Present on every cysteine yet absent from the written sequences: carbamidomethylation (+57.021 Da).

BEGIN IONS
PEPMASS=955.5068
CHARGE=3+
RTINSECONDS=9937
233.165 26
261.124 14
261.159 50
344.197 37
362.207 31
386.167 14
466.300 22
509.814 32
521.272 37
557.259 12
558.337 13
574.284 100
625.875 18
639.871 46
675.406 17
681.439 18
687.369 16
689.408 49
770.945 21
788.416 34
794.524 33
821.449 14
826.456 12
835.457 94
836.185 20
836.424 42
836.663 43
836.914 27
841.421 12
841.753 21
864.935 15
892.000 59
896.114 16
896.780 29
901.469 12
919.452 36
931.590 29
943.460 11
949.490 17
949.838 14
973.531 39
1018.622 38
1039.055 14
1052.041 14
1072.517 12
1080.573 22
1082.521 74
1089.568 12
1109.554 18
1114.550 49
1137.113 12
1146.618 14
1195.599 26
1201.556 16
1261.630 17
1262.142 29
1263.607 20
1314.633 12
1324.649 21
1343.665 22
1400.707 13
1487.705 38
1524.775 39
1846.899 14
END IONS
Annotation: 261.124 -> internal-PY, 261.159 -> y2, 466.300 -> b8++, 509.814 -> b9++, 557.259 -> y5-NH3, 558.337 -> b10++, 574.284 -> y5, 639.871 -> b11++, 681.439 -> b6, 687.369 -> y6, 689.408 -> b12++, 770.945 -> b13++, 788.416 -> y7, 794.524 -> b7, 826.456 -> b14-H2O++, 835.457 -> b14++, 892.000 -> b15++, 919.452 -> y8, 931.590 -> b8, 949.490 -> prec-H2O+++, 949.838 -> prec-NH3+++, 973.531 -> b16++, 1018.622 -> b9, 1039.055 -> b17++, 1080.573 -> b18-H2O++, 1082.521 -> y9, 1089.568 -> b18++, 1137.113 -> b19-H2O++, 1195.599 -> y10, 1324.649 -> y11, 1487.705 -> y12, 1846.899 -> y15
Leading candidate: VLNRVVIHSPYVYEIYMTLPSENK
ID confidence: very strong, 99%
Competing matches: none found
Mods: none
Molecular formula: C132H206N32O37S
Error: +1.5 ppm
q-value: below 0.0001
Taxon: Mus musculus
Precursor neutral mass: 2863.499 Da
Order taken from the database: V1-V6, P20-E22, N23-K24

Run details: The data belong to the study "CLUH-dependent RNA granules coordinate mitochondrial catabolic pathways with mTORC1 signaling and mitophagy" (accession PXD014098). Taxonomy: Mus musculus. Sample conditions: material: primary hepatocytes; genotype: liver-specific Cluh knockout. For digestion, trypsin was used. Instrument and fragmentation method: Q Exactive, HCD.